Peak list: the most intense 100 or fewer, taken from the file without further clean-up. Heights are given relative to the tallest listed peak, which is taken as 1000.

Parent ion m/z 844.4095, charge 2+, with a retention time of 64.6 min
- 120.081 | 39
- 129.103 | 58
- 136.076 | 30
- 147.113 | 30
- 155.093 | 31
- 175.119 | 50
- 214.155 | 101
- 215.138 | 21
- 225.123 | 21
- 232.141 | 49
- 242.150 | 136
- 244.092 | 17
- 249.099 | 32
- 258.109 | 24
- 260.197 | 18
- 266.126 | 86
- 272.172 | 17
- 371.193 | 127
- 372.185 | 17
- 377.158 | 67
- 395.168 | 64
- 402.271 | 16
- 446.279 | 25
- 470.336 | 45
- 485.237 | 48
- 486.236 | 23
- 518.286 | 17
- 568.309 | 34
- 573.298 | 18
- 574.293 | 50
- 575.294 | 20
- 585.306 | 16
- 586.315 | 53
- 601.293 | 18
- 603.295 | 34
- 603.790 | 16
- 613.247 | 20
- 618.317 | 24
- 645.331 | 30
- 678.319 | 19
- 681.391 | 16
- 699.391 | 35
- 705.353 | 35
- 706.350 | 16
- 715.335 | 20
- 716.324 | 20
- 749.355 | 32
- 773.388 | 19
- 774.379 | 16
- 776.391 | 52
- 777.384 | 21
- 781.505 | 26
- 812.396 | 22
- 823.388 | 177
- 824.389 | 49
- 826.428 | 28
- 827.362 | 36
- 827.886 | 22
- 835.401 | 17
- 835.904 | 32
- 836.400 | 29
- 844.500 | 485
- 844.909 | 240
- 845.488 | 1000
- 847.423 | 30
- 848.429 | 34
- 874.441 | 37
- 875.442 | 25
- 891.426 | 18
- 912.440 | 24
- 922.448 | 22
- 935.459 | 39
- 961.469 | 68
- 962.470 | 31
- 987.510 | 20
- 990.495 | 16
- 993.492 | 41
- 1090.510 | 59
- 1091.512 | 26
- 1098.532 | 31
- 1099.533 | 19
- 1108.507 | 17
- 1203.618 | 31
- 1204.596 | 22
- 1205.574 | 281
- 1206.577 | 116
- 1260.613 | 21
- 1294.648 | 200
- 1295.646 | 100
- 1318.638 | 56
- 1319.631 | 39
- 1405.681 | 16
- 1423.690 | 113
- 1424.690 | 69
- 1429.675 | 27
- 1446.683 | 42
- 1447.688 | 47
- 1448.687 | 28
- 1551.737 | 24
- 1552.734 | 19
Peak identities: b7-H2O (823.388); b2 (242.150); a2 (214.155); y10 (961.469); y11 (1090.510); y13 (1318.638); y8 (776.391); y1 (175.119); b7-H2O 13C (824.389); b4 (485.237); y14 13C (1447.688); y14 (1446.683); y13 13C (1319.631); y7 (705.353); precursor-NH3^2 (835.904); y10 13C (962.470); y9 (847.423); precursor-NH3^2 13C (836.400); y14 13C2 (1448.687); y14-NH3 (1429.675); y11 13C (1091.512); y4 (446.279); y6 (618.317); b8 (912.440); b4 13C (486.236); y14-NH3^2 (715.335); y6-NH3 (601.293); precursor-H2O^2 (835.401); int GDA (244.092); y7 13C (706.350)
Sequence: [Carbamidomethyl]-ALQDLENAASGDATVR, very weak
Precursor neutral mass: 1686.804 Da

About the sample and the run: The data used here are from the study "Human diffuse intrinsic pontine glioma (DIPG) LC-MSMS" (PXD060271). Taxon: Homo sapiens. Enzyme: trypsin. How were the spectra acquired? On Q Exactive HF, using HCD.